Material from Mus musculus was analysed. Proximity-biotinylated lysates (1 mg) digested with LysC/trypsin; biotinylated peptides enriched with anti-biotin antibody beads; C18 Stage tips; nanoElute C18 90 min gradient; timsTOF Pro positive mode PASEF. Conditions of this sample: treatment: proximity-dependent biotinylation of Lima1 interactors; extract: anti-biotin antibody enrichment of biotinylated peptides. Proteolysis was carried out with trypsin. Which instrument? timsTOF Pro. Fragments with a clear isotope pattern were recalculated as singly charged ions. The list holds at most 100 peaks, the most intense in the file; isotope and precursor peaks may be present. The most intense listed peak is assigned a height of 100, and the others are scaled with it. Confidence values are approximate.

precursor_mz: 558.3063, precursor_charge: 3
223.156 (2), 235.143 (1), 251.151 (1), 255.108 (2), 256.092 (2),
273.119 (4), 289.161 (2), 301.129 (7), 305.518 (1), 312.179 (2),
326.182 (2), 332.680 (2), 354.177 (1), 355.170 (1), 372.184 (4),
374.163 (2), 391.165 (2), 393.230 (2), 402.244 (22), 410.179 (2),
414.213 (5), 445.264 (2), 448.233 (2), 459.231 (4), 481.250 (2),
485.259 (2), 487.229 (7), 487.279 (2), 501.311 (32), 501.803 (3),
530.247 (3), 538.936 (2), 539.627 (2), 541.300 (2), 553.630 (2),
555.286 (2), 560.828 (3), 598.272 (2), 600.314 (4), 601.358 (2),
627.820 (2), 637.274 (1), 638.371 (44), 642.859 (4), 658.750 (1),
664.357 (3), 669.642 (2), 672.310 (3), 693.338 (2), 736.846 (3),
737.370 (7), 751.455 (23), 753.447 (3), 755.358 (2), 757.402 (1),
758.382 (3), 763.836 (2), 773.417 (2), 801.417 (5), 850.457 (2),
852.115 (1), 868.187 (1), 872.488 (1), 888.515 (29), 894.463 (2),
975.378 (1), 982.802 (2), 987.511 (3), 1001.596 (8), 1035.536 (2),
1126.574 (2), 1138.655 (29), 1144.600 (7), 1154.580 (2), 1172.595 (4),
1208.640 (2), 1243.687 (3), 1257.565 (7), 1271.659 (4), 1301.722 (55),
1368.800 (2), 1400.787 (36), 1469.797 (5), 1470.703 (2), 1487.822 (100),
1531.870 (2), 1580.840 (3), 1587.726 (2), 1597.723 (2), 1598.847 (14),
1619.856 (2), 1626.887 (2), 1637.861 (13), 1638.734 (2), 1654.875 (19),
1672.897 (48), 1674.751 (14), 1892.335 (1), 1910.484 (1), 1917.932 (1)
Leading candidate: GQSVYHIHLHVLGGR (confident)
Modifications: none; Molecular formula: C75H117N25O19; Theoretical neutral mass: 1671.8958 Da; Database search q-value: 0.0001; Taxon: Mus musculus; Observed mass: 1671.897 Da
Explained peaks: y13 1487.822, y11 1301.722, precursor 1672.897, y6 638.371, y12 1400.787, y5 501.311, y8 888.515, y10 1138.655, y7 751.455, y4 402.244, y14-NH3 1598.847, y9 1001.596, int SVYH 487.229, int YH 301.129, a10 1144.600, int YHI 414.213, y13-H2O 1469.797, b3 273.119, b10 1172.595, b11 1271.659, b4 372.184, b6 672.310, y3 289.161, b10-H2O 1154.580, int HI-CO 223.156, b3-NH3 256.092, b3-H2O 255.108, int HLHV 487.279, b9 1035.536, b11-NH3++ 627.820, b4-H2O 354.177, int HI 251.151